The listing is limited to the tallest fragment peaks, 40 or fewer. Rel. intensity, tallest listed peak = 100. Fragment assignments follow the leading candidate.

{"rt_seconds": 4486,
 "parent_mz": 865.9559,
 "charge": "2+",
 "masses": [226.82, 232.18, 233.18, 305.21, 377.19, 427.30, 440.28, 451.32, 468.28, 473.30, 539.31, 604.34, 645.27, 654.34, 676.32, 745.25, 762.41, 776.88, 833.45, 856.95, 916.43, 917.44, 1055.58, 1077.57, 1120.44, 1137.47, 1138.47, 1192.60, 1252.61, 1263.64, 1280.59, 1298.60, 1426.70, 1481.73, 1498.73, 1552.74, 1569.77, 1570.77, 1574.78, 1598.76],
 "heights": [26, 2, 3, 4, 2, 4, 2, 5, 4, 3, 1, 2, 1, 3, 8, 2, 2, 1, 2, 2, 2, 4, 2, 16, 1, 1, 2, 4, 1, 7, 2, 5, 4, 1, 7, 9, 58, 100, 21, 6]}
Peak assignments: y9 at 1263.64 | y1 at 451.32 | b1 at 468.28 | cleaved tag at 305.21 | p-H2O++ at 856.95 | a1 at 440.28 | b9 at 1280.59
Proposed sequence: (+304.21)-YFGEAGFGM(+15.99)K(+304.21)
Match confidence: 60%

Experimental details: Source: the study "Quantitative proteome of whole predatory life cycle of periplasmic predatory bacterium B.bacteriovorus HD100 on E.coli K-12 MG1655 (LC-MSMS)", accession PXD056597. Organism(s): Bdellovibrio bacteriovorus HD100. Experimental condition: strain: HD100 and K-12 MG1655; material: cell pellet; genotype: wild type; medium: Ca/HEPES buffer. Proteolysis: trypsin. Spectra from Orbitrap Fusion Lumos.